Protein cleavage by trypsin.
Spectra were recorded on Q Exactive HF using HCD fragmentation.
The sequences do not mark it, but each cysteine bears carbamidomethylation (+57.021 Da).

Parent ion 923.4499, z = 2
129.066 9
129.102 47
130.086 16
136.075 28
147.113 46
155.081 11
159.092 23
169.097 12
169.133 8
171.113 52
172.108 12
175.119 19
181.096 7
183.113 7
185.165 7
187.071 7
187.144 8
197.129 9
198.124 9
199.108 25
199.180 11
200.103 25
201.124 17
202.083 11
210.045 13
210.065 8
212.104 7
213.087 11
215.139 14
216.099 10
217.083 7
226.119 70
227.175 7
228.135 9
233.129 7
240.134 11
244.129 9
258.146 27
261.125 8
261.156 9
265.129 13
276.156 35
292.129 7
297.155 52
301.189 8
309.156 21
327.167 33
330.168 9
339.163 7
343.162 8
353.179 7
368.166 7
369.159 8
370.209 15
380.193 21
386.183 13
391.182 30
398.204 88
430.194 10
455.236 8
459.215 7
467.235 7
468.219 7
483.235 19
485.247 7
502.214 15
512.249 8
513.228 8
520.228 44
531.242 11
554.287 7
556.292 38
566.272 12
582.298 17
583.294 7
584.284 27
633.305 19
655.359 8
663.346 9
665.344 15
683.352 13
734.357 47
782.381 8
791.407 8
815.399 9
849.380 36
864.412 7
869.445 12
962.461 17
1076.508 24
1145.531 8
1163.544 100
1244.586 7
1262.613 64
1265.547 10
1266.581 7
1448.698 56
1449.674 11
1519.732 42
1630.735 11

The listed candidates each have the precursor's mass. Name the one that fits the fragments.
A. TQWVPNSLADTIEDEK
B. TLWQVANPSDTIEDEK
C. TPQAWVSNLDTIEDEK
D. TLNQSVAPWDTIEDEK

Chosen: C (TPQAWVSNLDTIEDEK). Count of matched b and y ions: 7 for A, 8 for B, 18 for C and 8 for D.

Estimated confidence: high, 99%
Interpreted peaks: 1163.544 [y10], 398.204 [b4], 226.119 [PQ internal], 1262.613 [y11], 1448.698 [y12], 171.113 [a2], 297.155 [PQA internal], 734.357 [y6], 129.102 [y1-H2O], 147.113 [y1], 520.228 [y4], 1519.732 [y13], 556.292 [a5], 849.380 [y7], 276.156 [y2], 327.167 [b3], 391.182 [y3], 258.146 [y2-H2O], 584.284 [b5], 200.103 [QA internal], 199.108 [b2], 1076.508 [y9], 159.092 [W immonium], 380.193 [b4-H2O], 309.156 [b3-H2O], 633.305 [y5], 483.235 [PQAW internal], 962.461 [y8], 130.086 [y1-NH3], 665.344 [b6-H2O], 370.209 [a4], 502.214 [y4-H2O], 215.139 [TI internal], 386.183 [QAW internal], 683.352 [b6], 172.108 [QA-CO internal], 566.272 [b5-H2O], 202.083 [SN internal], 430.194 [SNLD internal], 815.399 [y14-H2O^2], 197.129 [TI-H2O internal], 228.135 [NL internal], 198.124 [PQ-CO internal], 330.168 [LDT internal], 655.359 [a6], 1145.531 [y10-H2O], 187.144 [TI-CO internal], 343.162 [NLD internal], 217.083 [DT internal], 181.096 [b2-H2O], 864.412 [y15-NH3^2], 485.247 [QAWV internal]